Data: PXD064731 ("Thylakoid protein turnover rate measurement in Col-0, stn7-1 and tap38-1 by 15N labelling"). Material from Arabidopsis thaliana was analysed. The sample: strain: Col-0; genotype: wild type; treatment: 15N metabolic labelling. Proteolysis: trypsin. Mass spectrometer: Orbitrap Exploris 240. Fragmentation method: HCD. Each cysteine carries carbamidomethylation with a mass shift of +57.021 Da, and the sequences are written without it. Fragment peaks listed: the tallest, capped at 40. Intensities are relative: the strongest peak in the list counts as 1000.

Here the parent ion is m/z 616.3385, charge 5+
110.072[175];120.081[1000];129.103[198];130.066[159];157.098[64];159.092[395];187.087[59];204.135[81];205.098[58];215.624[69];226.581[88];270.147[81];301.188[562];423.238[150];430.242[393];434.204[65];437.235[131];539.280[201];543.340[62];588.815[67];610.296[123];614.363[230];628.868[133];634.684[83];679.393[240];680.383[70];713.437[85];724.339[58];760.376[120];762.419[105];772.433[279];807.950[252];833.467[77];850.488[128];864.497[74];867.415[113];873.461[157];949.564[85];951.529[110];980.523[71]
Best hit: LN[Deamidated]HHLSGLFGVSSLAWTGHLVHVAIPASR, 0.85
Elemental formula: C141H217N41O37; Calculated mass: 3076.6359 Da; Precursor error: +6.6 ppm; Share of listed intensity explained: 72%; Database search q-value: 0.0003; Neutral mass: 3076.656 Da; Residues the ladder does not order: L1-G7, F9-G10, G18-L20, A24-I25, P26-R29
Peaks accounted for:
430.242 y4
215.624 y4++
614.363 y6
713.437 y7
850.488 y8
949.564 y9
628.868 y12++
679.393 y13++
772.433 y14++
807.950 y15++
864.497 y16++
951.529 y18++
634.684 y18+++
760.376 b7
873.461 b8
437.235 b8++
539.280 b10++
588.815 b11++
833.467 y8-NH3
129.103 int. GV-CO
157.098 int. GV
205.098 int. FG
110.072 imm(H)
120.081 imm(F)
159.092 imm(W)